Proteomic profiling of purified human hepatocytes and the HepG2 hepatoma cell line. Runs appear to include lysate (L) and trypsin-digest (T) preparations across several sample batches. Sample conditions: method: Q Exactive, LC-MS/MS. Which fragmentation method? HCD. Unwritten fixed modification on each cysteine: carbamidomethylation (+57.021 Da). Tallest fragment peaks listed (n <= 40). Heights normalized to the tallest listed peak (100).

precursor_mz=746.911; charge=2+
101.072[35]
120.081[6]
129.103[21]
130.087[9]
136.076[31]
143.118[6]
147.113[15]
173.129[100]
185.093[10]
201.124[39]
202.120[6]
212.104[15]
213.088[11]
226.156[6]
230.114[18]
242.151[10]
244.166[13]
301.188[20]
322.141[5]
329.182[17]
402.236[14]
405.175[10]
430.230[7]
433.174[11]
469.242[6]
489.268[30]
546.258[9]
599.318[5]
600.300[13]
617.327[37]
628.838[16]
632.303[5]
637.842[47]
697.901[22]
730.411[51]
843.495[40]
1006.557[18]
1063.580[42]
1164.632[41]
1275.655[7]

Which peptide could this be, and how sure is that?
SIQTGYLIQSTGPK
Chance of being right: 0.99

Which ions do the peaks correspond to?
imm Q at 101.07, y(1)-H2O+ at 129.10, y(1)-NH3+ at 130.09, imm Y at 136.08, y(1)+ at 147.11, a(2)+ at 173.13, b(2)+ at 201.12, internal QT-CO at 202.12, internal QT-H2O at 212.10, y(2)-H2O+ at 226.16, internal QT at 230.11, internal IQ at 242.15, y(2)+ at 244.17, y(3)+ at 301.19, internal TGY at 322.14, b(3)+ at 329.18, y(4)+ at 402.24, b(4)+ at 430.23, b(5)-H2O+ at 469.24, y(5)+ at 489.27, y(6)-H2O+ at 599.32, y(6)-NH3+ at 600.30, y(6)+ at 617.33, b(6)-H2O+ at 632.30, y(12)-H2O++ at 637.84, y(7)+ at 730.41, y(8)+ at 843.50, y(9)+ at 1006.56, y(10)+ at 1063.58, y(11)+ at 1164.63, y(12)-NH3+ at 1275.66

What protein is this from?
START domain-containing protein 10 (STARD10, Q9Y365), residues 166 to 179.

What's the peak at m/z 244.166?
That's y(2)+ at m/z 244.166, in other words the last 2 residues (PK), charge 1+.

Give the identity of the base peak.
The ion observed at m/z 173.129 is a(2)+. It represents the first 2 residues (SI), charge 1+, minus CO.

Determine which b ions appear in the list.
b2, b3 and b4.